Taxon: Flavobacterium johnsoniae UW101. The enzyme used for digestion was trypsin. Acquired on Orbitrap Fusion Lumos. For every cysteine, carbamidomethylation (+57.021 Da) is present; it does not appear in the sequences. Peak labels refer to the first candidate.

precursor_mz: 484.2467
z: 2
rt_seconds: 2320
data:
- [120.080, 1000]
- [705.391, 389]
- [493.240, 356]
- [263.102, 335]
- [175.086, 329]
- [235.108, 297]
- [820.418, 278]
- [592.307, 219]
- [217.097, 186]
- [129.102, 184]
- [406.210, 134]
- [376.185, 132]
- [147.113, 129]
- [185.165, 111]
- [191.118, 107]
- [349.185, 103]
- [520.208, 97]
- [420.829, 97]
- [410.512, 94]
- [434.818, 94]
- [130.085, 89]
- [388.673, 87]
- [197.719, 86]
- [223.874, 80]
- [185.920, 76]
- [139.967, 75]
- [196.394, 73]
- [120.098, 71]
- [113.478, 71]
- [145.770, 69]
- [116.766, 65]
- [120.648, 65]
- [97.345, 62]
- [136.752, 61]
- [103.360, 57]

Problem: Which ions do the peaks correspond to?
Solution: 120.080 imm(F), 129.102 y1-H2O, 130.085 y1-NH3, 147.113 y1, 235.108 a2, 263.102 b2, 349.185 y2, 376.185 b3, 406.210 y3, 493.240 y4, 592.307 y5, 705.391 y6, 820.418 y7

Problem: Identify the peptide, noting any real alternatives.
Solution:
1. FDLVSGW[+15.9949]K	0.90

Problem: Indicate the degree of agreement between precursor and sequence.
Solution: The calculated value is m/z 484.2478, and the resulting error is -2.3 ppm.

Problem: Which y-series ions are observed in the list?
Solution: y1, y2, y3, y4, y5, y6 and y7.

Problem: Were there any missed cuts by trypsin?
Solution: No site was missed.

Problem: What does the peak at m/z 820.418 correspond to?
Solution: That's y7 at m/z 820.418, in other words the last 7 residues (DLVSGWK), charge 1+.